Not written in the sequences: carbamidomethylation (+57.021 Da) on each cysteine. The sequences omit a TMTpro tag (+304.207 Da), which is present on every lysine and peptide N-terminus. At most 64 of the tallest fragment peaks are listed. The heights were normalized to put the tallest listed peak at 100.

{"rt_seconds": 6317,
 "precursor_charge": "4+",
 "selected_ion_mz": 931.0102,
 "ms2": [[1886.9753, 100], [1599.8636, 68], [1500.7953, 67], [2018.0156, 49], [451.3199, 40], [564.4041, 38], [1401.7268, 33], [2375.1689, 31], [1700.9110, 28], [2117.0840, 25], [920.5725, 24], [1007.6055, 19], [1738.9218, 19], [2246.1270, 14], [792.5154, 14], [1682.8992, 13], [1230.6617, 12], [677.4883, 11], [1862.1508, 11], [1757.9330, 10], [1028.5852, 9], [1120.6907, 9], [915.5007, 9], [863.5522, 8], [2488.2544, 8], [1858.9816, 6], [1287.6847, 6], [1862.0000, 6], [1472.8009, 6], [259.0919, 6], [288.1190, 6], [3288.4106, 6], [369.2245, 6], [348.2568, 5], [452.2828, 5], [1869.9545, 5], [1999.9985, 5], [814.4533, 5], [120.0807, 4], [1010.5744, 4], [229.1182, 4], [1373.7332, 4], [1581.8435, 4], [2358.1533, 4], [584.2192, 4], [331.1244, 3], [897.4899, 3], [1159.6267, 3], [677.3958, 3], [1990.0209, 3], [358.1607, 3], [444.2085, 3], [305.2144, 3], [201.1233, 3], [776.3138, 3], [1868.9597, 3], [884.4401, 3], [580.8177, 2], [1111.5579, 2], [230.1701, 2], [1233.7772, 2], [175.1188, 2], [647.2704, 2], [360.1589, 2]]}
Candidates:
#1 FPQHTIMAGNVVTGEMVEELILSGADIIK: 99%
Modifications: only the fixed ones
Chemical formula: C154[13C]14H276N36[15N]4O49S2
Monoisotopic mass: 3720.0127 Da
Intensity explained: 91%
Organism: Rattus norvegicus
Residues whose order the peaks leave open: P2-Q3
Peak assignments:
immonium F 120.0807
VT internal 201.1233
VE internal 229.1182
EE internal 259.0919
TGE internal 288.1190
whole tag 305.2144
SGAD internal 331.1244
VEE internal 358.1607
EMV internal 360.1589
y1 451.3199
b1 452.2828
y2 564.4041
b3 677.3958
y3 677.4883
y4 792.5154
b4 814.4533
y5 863.5522
b5-H2O 897.4899
b5 915.5007
y6 920.5725
y7 1007.6055
b6-H2O 1010.5744
b6 1028.5852
y8 1120.6907
b7 1159.6267
b8 1230.6617
y9 1233.7772
b9 1287.6847
a10 1373.7332
b10 1401.7268
a11 1472.8009
b11 1500.7953
b12-H2O 1581.8435
b12 1599.8636
b13-H2O 1682.8992
b13 1700.9110
b14 1757.9330
a15 1858.9816
b15-H2O 1868.9597
b15-NH3 1869.9545
b15 1886.9753
a16 1990.0209
b16-H2O 1999.9985
b16 2018.0156
b17 2117.0840
b18 2246.1270
b19-NH3 2358.1533
b19 2375.1689
b20 2488.2544

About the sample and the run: This sample is of Rattus norvegicus origin. For digestion, trypsin was used. The experiment used Q Exactive HF as its mass spectrometer.